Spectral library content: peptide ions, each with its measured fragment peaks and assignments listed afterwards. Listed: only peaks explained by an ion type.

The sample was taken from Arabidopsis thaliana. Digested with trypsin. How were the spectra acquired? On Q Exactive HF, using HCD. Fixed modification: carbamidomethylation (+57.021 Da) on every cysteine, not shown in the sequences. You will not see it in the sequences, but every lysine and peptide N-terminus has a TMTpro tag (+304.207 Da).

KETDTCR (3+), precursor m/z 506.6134
112.0874[0.075] "R-NH3 immonium"
157.1087[0.051] "y1-H2O"
158.0925[0.124] "y1-NH3"
175.1192[1.000] "y1"
433.7824[0.021] "b2²⁺"
436.1973[0.262] "y3"
541.8214[0.072] "b4²⁺"
652.2719[0.037] "y5"
781.3165[0.022] "y6"
Reliability: strong

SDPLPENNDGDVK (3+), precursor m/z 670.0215
102.0554[0.041] "E immonium"
199.1077[0.192] "int PE-CO"
227.1024[0.282] "int PE"
229.0930[0.054] "int NN"
230.0772[0.031] "int ND"
305.2138[0.155] "cleaved tag"
341.1453[0.166] "int PEN"
344.1201[0.028] "int NND"
392.2458[0.131] "b1"
451.3194[1.000] "y1"
455.1877[0.066] "int PENN"
489.2629[0.059] "b2-H2O"
507.2733[0.952] "b2"
550.3881[0.426] "y2"
570.2144[0.117] "int PENND"
604.3253[0.356] "b3"
637.8125[0.044] "y9-NH3²⁺"
646.3213[0.036] "y9²⁺"
665.4120[0.092] "y3"
689.4147[0.487] "a4"
717.4091[0.909] "b4"
722.4355[0.289] "y4"
837.4669[0.112] "y5"
943.5017[0.051] "b6"
951.5072[0.043] "y6"
Reliability: very strong